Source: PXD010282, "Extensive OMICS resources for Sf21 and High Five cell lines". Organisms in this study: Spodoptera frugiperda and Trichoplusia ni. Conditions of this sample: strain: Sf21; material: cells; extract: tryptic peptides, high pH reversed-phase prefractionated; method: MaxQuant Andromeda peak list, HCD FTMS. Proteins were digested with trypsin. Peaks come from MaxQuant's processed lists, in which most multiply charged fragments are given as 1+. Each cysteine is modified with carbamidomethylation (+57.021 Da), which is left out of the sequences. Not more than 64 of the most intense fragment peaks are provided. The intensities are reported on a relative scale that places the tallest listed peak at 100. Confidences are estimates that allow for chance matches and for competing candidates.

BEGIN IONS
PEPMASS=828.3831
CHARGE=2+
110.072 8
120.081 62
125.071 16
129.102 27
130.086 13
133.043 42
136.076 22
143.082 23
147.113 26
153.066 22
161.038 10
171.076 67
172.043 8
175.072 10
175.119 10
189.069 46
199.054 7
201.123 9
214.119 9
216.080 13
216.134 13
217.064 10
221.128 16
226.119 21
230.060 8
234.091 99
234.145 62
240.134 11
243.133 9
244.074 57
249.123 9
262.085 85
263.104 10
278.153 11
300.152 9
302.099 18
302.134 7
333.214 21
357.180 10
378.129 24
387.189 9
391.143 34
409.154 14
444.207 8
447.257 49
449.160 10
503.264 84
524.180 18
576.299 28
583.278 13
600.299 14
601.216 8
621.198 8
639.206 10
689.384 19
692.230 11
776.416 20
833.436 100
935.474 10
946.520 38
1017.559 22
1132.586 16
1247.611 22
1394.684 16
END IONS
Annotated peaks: {"120.08": "immonium F", "129.10": "y1-H2O", "130.09": "y1-NH3", "133.04": "a1", "147.11": "y1", "201.12": "int SL", "214.12": "int NV", "216.13": "y2-H2O", "221.13": "int TF-CO", "234.09": "a2", "234.15": "y2", "243.13": "int LE", "244.07": "b2-H2O", "249.12": "int TF", "262.09": "b2", "263.10": "int FD", "302.10": "int DDA", "333.21": "y3", "357.18": "int LEN", "378.13": "int FDD", "387.19": "int GSLE", "391.14": "b3-H2O", "409.15": "b3", "444.21": "int SLEN", "447.26": "y4", "524.18": "b4", "576.30": "y5", "621.20": "b5-H2O", "639.21": "b5", "689.38": "y6", "692.23": "b6-H2O", "776.42": "y7", "833.44": "y8", "946.52": "y9", "1017.56": "y10", "1132.59": "y11", "1247.61": "y12", "1394.68": "y13"}
Best candidate: CTFDDALGSLENVSK (99%)
Modified residues: only the fixed ones | Formula: C69H110N18O27S | Theoretical neutral mass: 1654.7509 Da | Mass error: +0.5 ppm | Intensity explained: 69% | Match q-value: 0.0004 | Precursor neutral mass: 1654.752 Da